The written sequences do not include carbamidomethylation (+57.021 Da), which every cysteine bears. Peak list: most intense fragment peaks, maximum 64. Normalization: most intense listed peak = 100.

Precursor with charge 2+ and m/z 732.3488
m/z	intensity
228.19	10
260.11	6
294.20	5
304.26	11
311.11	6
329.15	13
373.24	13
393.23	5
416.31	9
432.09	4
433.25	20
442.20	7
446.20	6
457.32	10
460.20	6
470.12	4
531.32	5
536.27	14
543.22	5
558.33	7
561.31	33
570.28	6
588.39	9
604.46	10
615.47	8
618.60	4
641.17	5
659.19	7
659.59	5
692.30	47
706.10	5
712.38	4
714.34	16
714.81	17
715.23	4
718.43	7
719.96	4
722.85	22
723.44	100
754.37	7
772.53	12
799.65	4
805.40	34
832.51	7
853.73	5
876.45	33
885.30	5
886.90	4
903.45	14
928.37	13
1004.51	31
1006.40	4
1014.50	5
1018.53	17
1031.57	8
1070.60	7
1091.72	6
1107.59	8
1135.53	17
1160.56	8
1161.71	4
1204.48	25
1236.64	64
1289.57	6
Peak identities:
mz,ion
228.19,b2
304.26,y2
311.11,b3-H2O
329.15,b3
433.25,y3
442.20,b4-H2O
460.20,b4
543.22,y4-H2O
561.31,y4
570.28,b5-H2O
588.39,b5
692.30,y5
723.44,prec-H2O(2+)
754.37,b7-H2O
772.53,b7
805.40,y6
876.45,y7
903.45,b8
1004.51,y8
1014.50,b9-NH3
1031.57,b9
1135.53,y9
1160.56,b10
1161.71,b10+i
1236.64,y10
1289.57,b11
Ranked matches: {"VQTMQALMQEER": "99%"}
Mods: none; Molecular formula: C59H102N18O21S2; Monoisotopic mass: 1462.6908 Da; Precursor mass error: -5.3 ppm; Share of listed intensity explained: 62%; Bond coverage: 10 of 11; Protein match: PH domain-containing protein (AB1Y20_021745, A0AB34JLH7); Protein's organism: Prymnesium parvum; Observed mass: 1462.683 Da; Order not fixed by the main ion series: V1-Q2

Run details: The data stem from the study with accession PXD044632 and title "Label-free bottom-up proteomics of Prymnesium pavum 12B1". In terms of species, the sample is from Prymnesium parvum. Conditions of this sample: strain: 12B1; material: lyophilized cell pellet; extract: tryptic peptides (urea/SDS lysate). The protein sample was treated with trypsin for digestion. MS instrument: Orbitrap Fusion | fragmentation: CID. Low-resolution MS/MS; allow 0.5 m/z on fragment masses.